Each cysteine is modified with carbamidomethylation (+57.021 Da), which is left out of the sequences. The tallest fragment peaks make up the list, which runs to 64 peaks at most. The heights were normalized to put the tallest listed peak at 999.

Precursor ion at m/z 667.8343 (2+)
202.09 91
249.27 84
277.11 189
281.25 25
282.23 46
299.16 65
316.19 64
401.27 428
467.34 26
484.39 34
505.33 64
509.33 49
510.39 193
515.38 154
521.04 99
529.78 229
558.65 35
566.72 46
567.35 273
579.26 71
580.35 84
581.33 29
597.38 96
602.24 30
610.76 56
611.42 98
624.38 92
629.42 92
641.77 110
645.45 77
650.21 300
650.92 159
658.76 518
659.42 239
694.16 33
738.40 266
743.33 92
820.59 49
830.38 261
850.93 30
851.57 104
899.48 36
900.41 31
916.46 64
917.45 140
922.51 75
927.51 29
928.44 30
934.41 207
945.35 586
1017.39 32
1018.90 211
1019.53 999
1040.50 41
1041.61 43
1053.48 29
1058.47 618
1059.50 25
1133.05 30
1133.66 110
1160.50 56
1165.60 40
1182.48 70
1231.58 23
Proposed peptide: NSNPALNDNLEK[Label:13C(6)]
Confidence: 0.99
Other contenders: none close
Elemental formula: C48[13C]6H89N17O22 | Bonds covered: 8 of 11 | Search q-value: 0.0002 | Observed mass: 1333.654 Da | Order not shown by the fragments: N1-S2, P4-A5, N9-L10
Interpreted peaks:
ion	m/z
b_2	202.09
y_2	282.23
b_3-NH3	299.16
b_3	316.19
b_5-NH3	467.34
b_5	484.39
y_4	509.33
y_9^2	510.39
y_10^2	567.35
b_6-H2O	579.26
b_6-NH3	580.35
b_6-NH3 isotope	581.33
b_6	597.38
y_5	624.38
precursor-H2O^2	658.76
y_6	738.40
y_7	851.57
y_9	1019.53
b_10	1053.48
y_10	1133.66
b_11-NH3	1165.60
b_11	1182.48

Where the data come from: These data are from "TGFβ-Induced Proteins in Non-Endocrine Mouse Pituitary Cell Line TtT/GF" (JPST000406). Sample source (organism): Mus musculus. Conditions of this sample: strain: TtT/GF; material: cultured cells; silac mix: vehicle (light) and SB431542 TGFβ receptor I inhibitor (heavy); fraction: fraction 3. The digesting enzyme was trypsin. Mass spectrometer used: LTQ Orbitrap. Fragment tolerance: 0.5 m/z.